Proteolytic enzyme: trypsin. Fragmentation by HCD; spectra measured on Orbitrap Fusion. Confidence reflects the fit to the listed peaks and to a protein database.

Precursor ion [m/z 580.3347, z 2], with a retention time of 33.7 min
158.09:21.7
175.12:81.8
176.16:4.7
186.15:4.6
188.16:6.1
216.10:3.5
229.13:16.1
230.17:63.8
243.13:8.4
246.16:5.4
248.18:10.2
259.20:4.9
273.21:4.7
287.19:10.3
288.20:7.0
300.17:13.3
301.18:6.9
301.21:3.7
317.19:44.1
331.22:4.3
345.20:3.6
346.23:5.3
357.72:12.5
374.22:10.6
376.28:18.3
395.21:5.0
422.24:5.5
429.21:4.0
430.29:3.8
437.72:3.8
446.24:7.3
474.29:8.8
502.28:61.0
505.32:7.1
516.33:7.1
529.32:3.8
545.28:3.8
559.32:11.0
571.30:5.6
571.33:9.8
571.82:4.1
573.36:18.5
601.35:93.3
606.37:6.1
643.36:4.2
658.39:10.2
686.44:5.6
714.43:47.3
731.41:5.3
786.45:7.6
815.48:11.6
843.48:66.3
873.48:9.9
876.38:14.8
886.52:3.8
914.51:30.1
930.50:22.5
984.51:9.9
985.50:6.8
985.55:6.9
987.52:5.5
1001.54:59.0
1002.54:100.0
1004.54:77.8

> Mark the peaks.
175.12 is y1 +R | 246.16 is y2 +A | 317.19 is y3 +A | 446.24 is y4 +E | 559.32 is y5 +L | 658.39 is y6 +V | 786.45 is y7 +Q | 873.48 is y8 +S | 287.19 is b1 +(tmt)-G | 374.22 is b2 +S | 502.28 is b3 +Q | 601.35 is b4 +V | 714.43 is b5 +L | 843.48 is b6 +E | 914.51 is b7 +A | 985.55 is b8 +A | 158.09 is y1-NH3 | 229.13 is y2-NH3 | 300.17 is y3-NH3 | 429.21 is y4-NH3 | 259.20 is a1 | 346.23 is a2 | 474.29 is a3 | 573.36 is a4 | 686.44 is a5 | 815.48 is a6 | 886.52 is a7 | 571.33 is prec-H2O++ | 571.82 is prec-NH3++ | 216.10 is internal SQ | 243.13 is internal LE | 230.17 is whole tag

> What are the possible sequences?
1. (tmt)-GSQVLEAAR	very high, 99%

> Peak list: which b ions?
b1, b2, b3, b4, b5, b6, b7 and b8.

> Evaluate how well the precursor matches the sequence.
Calc. m/z 580.3353, error -1.0 ppm.

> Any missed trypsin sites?
Zero.